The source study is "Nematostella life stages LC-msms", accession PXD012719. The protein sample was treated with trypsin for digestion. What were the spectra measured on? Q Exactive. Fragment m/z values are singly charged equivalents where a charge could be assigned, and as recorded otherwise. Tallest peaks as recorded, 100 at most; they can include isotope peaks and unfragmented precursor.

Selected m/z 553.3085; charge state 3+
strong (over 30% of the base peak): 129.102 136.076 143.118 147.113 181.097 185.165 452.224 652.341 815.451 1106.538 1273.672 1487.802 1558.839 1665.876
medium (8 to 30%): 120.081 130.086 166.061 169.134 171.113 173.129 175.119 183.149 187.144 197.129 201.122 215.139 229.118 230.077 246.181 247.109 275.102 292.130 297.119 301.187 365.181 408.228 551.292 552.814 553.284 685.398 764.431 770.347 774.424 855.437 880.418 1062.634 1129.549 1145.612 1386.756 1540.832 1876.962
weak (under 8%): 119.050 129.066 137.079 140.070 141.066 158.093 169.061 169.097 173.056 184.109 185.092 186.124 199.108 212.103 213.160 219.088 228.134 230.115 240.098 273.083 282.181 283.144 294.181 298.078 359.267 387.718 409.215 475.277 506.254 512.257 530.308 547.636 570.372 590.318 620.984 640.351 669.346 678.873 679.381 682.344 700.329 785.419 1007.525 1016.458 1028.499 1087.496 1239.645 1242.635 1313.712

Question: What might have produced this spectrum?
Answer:
* VATIQTDRDGEIIVK, confident, 99%

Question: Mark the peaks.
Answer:
- 129.102: y1-H2O
- 130.086: y1-NH3
- 143.118: a2
- 147.113: y1
- 171.113: b2
- 246.181: y2
- 359.267: y3
- 547.636: precursor-NH3(3+)
- 1145.612: y10
- 1273.672: y11
- 1386.756: y12
- 1487.802: y13
- 1540.832: y14-H2O
- 1558.839: y14

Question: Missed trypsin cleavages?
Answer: After R8; 1 in total.

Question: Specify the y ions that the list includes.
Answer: y1, y2, y3, y10, y11, y12, y13 and y14.

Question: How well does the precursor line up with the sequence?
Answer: Theory gives m/z 553.3088; the error is then -0.6 ppm.

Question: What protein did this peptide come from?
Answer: HTH OST-type domain-containing protein (NEMVEDRAFT_v1g175950, A7T0C0), residues 60 to 74.